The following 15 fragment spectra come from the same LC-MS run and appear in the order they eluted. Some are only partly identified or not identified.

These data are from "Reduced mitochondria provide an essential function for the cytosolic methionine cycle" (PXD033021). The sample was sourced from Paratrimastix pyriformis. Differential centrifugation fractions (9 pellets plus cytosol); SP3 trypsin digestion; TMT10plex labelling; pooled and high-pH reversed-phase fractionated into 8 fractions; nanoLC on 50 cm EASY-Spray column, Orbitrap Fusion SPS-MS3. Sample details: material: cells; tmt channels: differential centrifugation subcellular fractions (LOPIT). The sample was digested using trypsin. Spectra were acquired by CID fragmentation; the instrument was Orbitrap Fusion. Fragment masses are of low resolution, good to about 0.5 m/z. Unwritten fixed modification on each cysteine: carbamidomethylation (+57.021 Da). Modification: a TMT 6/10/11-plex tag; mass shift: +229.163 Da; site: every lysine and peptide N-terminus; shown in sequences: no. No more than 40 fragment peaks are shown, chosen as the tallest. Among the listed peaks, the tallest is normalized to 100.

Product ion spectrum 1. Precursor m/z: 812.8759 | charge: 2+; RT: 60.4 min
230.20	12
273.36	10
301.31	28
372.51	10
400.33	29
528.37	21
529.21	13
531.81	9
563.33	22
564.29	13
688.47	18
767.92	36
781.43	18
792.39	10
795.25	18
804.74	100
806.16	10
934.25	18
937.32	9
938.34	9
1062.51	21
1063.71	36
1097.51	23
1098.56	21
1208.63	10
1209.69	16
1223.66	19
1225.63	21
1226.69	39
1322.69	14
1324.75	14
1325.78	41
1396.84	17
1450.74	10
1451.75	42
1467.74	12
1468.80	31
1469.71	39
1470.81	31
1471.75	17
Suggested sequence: AVQCMN(deam)QCVER
Estimated probability: 65%
Other contenders: AVQCMNQ(deam)CVER - 35%
Fragment annotation (top candidate): 563.33: y4, 937.32: y7, 1097.51: y8, 1225.63: y9, 1324.75: y10, 301.31: b1, 400.33: b2, 528.37: b3, 688.47: b4, 1062.51: b7, 1450.74: b10, 273.36: a1, 804.74: precursor-17^2+

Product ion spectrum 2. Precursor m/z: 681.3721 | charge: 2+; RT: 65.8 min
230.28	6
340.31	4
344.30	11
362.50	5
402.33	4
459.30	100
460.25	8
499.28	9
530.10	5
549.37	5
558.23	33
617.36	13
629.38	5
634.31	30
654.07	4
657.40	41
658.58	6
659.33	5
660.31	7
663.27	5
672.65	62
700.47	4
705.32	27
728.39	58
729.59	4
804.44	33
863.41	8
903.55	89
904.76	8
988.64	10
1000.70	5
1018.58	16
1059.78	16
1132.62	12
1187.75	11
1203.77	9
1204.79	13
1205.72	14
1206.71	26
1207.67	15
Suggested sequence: NDVVAPYAQR
Estimated probability: 99%
Fragment annotation: 634.31: y5, 705.32: y6, 804.44: y7, 903.55: y8, 1018.58: y9, 344.30: b1, 459.30: b2, 558.23: b3, 657.40: b4, 728.39: b5, 988.64: b7, 1059.78: b8, 1187.75: b9, 617.36: y5-17, 1000.70: y9-18, 629.38: a4, 700.47: a5, 672.65: precursor-18^2+, 460.25: b2 isotope, 658.58: b4 isotope, 729.59: b5 isotope

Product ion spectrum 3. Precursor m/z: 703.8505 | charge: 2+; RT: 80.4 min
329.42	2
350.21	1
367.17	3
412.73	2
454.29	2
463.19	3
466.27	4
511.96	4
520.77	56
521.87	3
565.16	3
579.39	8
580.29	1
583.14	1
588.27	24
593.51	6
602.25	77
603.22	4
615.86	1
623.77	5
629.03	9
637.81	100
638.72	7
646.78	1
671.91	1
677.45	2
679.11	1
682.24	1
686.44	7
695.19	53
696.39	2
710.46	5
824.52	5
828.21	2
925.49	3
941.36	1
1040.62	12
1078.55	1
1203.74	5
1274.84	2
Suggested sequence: VHLMNTDYAN
Estimated probability: 99%
Fragment annotation: 367.17: y3, 828.21: y7, 466.27: b2, 579.39: b3, 710.46: b4, 824.52: b5, 925.49: b6, 1040.62: b7, 520.77: b7^2+, 1203.74: b8, 602.25: b8^2+, 637.81: b9^2+, 565.16: y5-18, 629.03: b9-18^2+, 695.19: precursor-18^2+, 580.29: b3 isotope

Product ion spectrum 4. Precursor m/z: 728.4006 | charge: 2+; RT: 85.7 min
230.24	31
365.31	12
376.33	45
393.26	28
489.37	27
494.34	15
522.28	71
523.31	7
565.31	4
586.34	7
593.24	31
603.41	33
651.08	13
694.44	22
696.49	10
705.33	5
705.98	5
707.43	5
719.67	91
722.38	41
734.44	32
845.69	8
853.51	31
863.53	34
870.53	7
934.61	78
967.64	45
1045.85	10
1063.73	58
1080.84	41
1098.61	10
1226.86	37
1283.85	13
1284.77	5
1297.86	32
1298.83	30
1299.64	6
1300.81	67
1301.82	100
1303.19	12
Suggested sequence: YQ(deam)AEMNLK
Estimated probability: 99%
Fragment annotation: 376.33: y1, 489.37: y2, 603.41: y3, 734.44: y4, 863.53: y5, 934.61: y6, 1063.73: y7, 393.26: b1, 522.28: b2, 593.24: b3, 722.38: b4, 853.51: b5, 586.34: y3-17, 845.69: y5-18, 705.33: b4-17, 365.31: a1, 494.34: a2, 565.31: a3, 694.44: a4, 719.67: precursor-18^2+

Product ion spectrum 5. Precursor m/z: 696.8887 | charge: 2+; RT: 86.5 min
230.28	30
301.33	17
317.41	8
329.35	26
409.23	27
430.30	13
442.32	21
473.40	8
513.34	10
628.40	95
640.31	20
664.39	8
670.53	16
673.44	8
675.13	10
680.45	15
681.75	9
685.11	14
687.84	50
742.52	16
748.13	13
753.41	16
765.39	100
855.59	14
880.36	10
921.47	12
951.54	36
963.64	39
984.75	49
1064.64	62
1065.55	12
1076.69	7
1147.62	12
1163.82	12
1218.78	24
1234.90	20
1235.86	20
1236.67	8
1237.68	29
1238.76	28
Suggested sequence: VIADNIQ(deam)YAR
Estimated probability: 99%
Fragment annotation: 409.23: y3, 765.39: y6, 880.36: y7, 951.54: y8, 1064.64: y9, 329.35: b1, 442.32: b2, 513.34: b3, 628.40: b4, 742.52: b5, 855.59: b6, 984.75: b7, 1147.62: b8, 1218.78: b9, 301.33: a1, 687.84: precursor-18^2+, 1065.55: y9 isotope

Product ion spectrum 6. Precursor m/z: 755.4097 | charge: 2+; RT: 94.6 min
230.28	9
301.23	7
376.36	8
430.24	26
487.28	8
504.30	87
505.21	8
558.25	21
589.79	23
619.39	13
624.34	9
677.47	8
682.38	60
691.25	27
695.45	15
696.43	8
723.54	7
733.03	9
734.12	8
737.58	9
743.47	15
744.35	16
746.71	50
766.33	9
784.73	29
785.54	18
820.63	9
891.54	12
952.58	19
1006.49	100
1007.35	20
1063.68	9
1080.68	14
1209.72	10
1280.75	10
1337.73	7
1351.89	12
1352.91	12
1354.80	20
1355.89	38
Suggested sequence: AQ(deam)QWFDKQ
Estimated probability: 99%
Fragment annotation: 504.30: y2, 619.39: y3, 766.33: y4, 952.58: y5, 1080.68: y6, 1209.72: y7, 301.23: b1, 430.24: b2, 558.25: b3, 744.35: b4, 891.54: b5, 1006.49: b6, 682.38: b7^2+, 487.28: y2-17, 746.71: precursor-18^2+, 505.21: y2 isotope, 1007.35: b6 isotope

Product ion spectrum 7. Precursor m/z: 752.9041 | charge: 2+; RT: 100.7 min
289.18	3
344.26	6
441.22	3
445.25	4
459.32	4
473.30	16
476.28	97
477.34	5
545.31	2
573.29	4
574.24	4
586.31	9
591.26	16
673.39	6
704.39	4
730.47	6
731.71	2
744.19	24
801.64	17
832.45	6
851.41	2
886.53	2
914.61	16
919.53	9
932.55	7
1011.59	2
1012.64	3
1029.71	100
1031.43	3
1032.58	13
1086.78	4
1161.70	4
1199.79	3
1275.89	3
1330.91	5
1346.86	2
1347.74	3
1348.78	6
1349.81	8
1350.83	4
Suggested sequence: NELSGALN(deam)GLMR
Estimated probability: 99%
Fragment annotation: 476.28: y4, 591.26: y5, 704.39: y6, 832.45: y8, 919.53: y9, 1032.58: y10, 1161.70: y11, 344.26: b1, 473.30: b2, 586.31: b3, 673.39: b4, 730.47: b5, 801.64: b6, 914.61: b7, 1029.71: b8, 1086.78: b9, 1199.79: b10, 1330.91: b11, 289.18: y2-17, 459.32: y4-17, 573.29: y5-18, 574.24: y5-17, 1011.59: b8-18, 1012.64: b8-17, 445.25: a2, 886.53: a7, 744.19: precursor-18^2+, 477.34: y4 isotope

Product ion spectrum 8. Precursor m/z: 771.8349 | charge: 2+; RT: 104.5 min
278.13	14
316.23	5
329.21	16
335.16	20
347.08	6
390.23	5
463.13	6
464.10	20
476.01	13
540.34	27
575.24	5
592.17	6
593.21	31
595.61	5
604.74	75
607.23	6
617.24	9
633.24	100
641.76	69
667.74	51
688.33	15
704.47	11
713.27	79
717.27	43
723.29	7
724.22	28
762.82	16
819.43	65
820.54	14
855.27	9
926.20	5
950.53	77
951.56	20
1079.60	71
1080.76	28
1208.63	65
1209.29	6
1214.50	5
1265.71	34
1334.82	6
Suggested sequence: VCQAMMEQ(deam)GCV
Estimated probability: 99%
Fragment annotation: 278.13: y2, 335.16: y3, 464.10: y4, 593.21: y5, 724.22: y6, 855.27: y7, 926.20: y8, 1214.50: y10, 329.21: b1, 617.24: b3, 688.33: b4, 819.43: b5, 950.53: b6, 1079.60: b7, 1208.63: b8, 1265.71: b9, 575.24: y5-18, 762.82: precursor-18^2+, 820.54: b5 isotope, 951.56: b6 isotope, 1080.76: b7 isotope

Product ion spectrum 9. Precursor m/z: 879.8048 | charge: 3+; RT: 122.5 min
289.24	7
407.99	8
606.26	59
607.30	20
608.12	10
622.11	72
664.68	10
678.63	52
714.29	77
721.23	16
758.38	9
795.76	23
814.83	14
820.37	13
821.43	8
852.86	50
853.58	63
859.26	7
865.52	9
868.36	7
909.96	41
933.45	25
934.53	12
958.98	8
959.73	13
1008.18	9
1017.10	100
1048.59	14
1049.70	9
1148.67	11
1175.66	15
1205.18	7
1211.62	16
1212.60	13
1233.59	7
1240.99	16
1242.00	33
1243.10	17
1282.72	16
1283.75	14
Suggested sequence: INKPTTQ(deam)IAYDLVDMGENR
Estimated probability: 65%
Other contenders: IN(deam)KPTTQIAYDLVDMGENR - 30%
Fragment annotation (top candidate): 289.24: y2, 606.26: y5, 721.23: y6, 820.37: y7, 933.45: y8, 1048.59: y9, 1211.62: y10, 1282.72: y11, 814.83: b3, 407.99: b3^2+, 622.11: b7^2+, 678.63: b8^2+, 714.29: b9^2+, 795.76: b10^2+, 852.86: b11^2+, 909.96: b12^2+, 958.98: b13^2+, 607.30: y5 isotope, 821.43: y7 isotope, 934.53: y8 isotope, 1049.70: y9 isotope, 1212.60: y10 isotope, 1283.75: y11 isotope

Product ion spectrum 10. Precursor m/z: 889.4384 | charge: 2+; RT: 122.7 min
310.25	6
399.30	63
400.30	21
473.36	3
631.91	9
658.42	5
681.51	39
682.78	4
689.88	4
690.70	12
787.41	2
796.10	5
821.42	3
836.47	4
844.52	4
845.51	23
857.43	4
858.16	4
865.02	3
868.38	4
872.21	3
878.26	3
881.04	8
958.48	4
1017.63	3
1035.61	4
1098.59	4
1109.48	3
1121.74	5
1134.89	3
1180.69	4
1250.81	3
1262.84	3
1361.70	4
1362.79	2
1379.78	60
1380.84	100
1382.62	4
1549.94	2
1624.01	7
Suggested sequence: none found

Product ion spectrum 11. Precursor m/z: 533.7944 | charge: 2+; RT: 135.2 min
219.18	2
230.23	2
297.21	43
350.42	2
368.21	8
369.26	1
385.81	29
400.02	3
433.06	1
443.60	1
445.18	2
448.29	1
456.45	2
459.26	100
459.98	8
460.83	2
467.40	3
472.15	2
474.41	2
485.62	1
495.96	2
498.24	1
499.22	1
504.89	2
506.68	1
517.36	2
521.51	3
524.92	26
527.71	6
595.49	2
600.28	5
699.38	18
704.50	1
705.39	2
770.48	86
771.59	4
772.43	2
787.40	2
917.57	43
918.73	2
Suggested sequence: LEQVAFM
Estimated probability: 99%
Fragment annotation: 297.21: y2, 368.21: y3, 467.40: y4, 600.28: b3, 699.38: b4, 770.48: b5, 917.57: b6, 524.92: precursor-18^2+, 369.26: y3 isotope, 771.59: b5 isotope, 918.73: b6 isotope

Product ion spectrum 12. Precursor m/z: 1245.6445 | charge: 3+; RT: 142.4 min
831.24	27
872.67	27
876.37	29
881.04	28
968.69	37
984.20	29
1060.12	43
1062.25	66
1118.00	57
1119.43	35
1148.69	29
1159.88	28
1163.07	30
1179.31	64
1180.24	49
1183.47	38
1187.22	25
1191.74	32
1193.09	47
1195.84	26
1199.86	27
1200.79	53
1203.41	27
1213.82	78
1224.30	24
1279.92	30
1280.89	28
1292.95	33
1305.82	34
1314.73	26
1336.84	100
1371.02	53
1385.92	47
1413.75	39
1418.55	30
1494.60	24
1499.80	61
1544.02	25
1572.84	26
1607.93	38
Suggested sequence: ASHIENSPLTPFLDQELLYNNSLCVEGSK with an M+1 precursor
Estimated probability: 90%
Fragment annotation: 1336.84: y10, 1499.80: y11, 968.69: b7, 1279.92: b10, 1199.86: b19^2+, 1413.75: b23^2+, 1607.93: b26^2+, 1280.89: b10 isotope

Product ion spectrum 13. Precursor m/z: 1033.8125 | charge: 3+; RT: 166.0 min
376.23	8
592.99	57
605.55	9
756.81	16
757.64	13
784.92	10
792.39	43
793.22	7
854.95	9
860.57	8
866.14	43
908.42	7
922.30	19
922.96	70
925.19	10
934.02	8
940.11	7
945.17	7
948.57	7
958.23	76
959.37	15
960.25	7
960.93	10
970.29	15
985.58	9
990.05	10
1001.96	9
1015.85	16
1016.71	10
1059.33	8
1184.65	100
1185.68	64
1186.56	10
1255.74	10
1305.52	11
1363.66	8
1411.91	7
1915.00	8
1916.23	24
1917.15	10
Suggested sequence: QDPCAMCCFLAFLAPPPQEEFQGR with an M+1 precursor
Estimated probability: 60%
Fragment annotation: 1184.65: y10, 592.99: y10^2+, 1255.74: y11, 756.81: b10^2+, 792.39: b11^2+, 866.14: b12^2+, 922.30: b13^2+, 1915.00: b14, 958.23: b14^2+, 784.92: y14-18^2+, 1185.68: y10 isotope

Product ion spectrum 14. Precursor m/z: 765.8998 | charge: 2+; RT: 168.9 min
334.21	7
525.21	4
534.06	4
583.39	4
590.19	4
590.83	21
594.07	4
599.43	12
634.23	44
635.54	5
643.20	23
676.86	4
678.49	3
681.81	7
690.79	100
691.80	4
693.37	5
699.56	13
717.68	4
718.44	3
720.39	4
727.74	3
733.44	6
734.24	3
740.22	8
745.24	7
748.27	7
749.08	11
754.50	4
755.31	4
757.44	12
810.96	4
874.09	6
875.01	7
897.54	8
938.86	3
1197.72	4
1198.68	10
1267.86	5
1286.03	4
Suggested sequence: DVFTGFTSLSLD
Estimated probability: 75%
Fragment annotation: 334.21: y3, 534.06: y5, 749.08: b5, 1197.72: b9

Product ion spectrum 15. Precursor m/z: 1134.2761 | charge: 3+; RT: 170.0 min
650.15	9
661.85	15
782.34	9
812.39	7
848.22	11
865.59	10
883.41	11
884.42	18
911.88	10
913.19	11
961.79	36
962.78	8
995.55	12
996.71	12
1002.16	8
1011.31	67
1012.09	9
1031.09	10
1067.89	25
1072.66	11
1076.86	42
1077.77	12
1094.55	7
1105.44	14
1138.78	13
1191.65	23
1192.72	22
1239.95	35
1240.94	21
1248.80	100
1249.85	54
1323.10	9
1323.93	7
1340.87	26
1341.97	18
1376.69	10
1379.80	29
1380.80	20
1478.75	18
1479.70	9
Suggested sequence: QLPLTTLAATTPEGAAGVVMGPVFVVSGSEDR with an M+1 precursor
Estimated probability: 90%
Fragment annotation: 995.55: y9, 1094.55: y10, 1191.65: y11, 1248.80: y12, 1379.80: y13, 1478.75: y14, 1138.78: b9, 1239.95: b10, 1340.87: b11, 812.39: b14^2+, 848.22: b15^2+, 961.79: b18^2+, 1011.31: b19^2+, 1076.86: b20^2+, 1105.44: b21^2+, 865.59: b6-18, 1002.16: b19-18^2+, 1067.89: b20-18^2+ or b8, 1240.94: b10 isotope, 1249.85: y12 isotope, 1341.97: b11 isotope, 1380.80: y13 isotope, 1479.70: y14 isotope